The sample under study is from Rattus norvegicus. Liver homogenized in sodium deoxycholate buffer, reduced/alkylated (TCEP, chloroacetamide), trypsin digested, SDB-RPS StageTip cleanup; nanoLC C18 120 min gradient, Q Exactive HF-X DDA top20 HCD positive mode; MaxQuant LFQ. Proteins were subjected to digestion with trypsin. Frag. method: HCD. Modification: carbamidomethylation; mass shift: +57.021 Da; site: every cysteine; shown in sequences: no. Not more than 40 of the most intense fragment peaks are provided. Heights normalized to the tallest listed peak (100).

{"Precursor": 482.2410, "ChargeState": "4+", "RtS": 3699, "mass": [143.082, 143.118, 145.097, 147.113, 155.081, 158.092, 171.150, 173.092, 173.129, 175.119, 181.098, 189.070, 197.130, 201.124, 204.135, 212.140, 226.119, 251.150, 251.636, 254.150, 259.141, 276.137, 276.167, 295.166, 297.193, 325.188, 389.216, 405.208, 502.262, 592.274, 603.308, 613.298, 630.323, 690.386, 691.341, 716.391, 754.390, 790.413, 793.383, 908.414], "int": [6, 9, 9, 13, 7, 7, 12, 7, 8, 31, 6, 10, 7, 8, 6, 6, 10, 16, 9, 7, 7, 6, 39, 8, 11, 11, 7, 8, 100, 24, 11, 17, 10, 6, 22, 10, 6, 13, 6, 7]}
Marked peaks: 158.092 y1-NH3, 175.119 y1, 212.140 b2-CH4SO, 226.119 internal QP, 251.150 internal LH, 251.636 y4(2+), 259.141 y2-NH3, 276.137 b2, 276.167 y2, 405.208 y3, 502.262 y4, 592.274 b10(2+), 613.298 y5-NH3, 630.323 y5, 754.390 b6
Best candidate: M[+15.9949]KDLHLGEQDLQPETR
Probability correct: 99%
Modified residues: oxidation on M1
Chemical formula: C80H132N24O29S
Share of listed intensity explained: 56%
Backbone bonds with an ion: 8 of 15
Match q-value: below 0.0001
Observed mass: 1924.935 Da
Order not fixed by the main ion series: M1-K2, D3-L6, G7-D10